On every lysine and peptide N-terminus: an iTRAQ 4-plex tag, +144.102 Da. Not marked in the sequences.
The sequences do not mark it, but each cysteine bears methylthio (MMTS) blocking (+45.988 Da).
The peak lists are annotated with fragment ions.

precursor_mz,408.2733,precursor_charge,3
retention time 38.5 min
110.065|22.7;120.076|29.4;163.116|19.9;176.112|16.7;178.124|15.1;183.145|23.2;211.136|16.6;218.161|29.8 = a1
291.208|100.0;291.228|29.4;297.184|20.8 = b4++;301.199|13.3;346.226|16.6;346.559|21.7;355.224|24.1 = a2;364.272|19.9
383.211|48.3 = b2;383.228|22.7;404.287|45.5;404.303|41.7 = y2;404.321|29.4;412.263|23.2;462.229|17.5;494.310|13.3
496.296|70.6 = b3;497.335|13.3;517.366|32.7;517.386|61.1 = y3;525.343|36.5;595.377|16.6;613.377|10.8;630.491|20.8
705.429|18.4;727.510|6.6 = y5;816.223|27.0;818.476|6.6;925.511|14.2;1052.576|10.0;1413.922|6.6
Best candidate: THIPILLK
Confidence in the match: 0.99
Alternatives: none
Modifications: only the fixed ones; Chemical formula: C53[13C]6H103N13[15N]2O12; Monoisotopic mass: 1221.8053 Da; Precursor error: -5.9 ppm

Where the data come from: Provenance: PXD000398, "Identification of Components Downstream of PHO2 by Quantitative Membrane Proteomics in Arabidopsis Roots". This sample is of Arabidopsis thaliana origin. The sample: material: root; fraction: SCX fraction 48. The protein sample was treated with trypsin for digestion. Mass spectrometer used: TripleTOF 5600.